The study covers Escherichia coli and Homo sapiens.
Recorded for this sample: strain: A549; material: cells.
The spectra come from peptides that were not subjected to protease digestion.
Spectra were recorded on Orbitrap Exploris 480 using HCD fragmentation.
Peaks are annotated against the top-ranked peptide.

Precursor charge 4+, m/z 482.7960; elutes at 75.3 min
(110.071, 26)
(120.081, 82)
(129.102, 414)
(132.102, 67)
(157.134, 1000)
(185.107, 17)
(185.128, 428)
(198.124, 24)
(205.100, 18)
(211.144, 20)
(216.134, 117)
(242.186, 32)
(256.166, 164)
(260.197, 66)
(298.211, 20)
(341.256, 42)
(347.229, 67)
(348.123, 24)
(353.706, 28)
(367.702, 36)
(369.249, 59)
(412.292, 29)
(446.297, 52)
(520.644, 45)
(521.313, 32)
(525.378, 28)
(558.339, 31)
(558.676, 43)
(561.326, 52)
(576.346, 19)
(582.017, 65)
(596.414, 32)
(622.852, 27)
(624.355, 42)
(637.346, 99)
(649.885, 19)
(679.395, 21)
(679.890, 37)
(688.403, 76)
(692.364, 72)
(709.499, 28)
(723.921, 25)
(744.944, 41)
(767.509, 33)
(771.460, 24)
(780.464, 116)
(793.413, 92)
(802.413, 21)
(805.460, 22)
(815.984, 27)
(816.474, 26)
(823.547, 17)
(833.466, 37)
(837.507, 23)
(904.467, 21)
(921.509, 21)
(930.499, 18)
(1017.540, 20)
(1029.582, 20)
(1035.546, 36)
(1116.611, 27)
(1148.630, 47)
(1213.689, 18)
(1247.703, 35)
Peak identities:
132.102 → y1
157.134 → a2
185.128 → b2
198.124 → internal-SK-H2O
216.134 → internal-SK
242.186 → y2-H2O
256.166 → b3
260.197 → y2
298.211 → internal-LAL
341.256 → a4
347.229 → y3
348.123 → internal-TMD
369.249 → b4
412.292 → internal-AIKV
446.297 → y4
520.644 → y14³⁺
558.339 → y15³⁺
558.676 → y15³⁺ 13C
561.326 → y5
582.017 → y16³⁺
624.355 → y11²⁺
679.395 → y12-H2O²⁺
679.890 → y12-NH3²⁺
688.403 → y12²⁺
692.364 → y6
744.944 → y13²⁺
771.460 → y14-H2O²⁺
780.464 → y14²⁺
793.413 → y7
921.509 → y8
1017.540 → y9-H2O
1035.546 → y9
1148.630 → y10
1247.703 → y11
Assignment: ALALAIKVLNKTMDVSKL, 99%
Mods: none | Molecular formula: C87H158N22O24S | Monoisotopic mass: 1927.1540 Da | Bonds covered: 16 of 17 | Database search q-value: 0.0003 | Source protein: Proteasome subunit alpha type-4 (PSMA4, P25789) | Residues: 189-206 | Precursor neutral mass: 1927.155 Da | Stretches of unproven order: A1-L2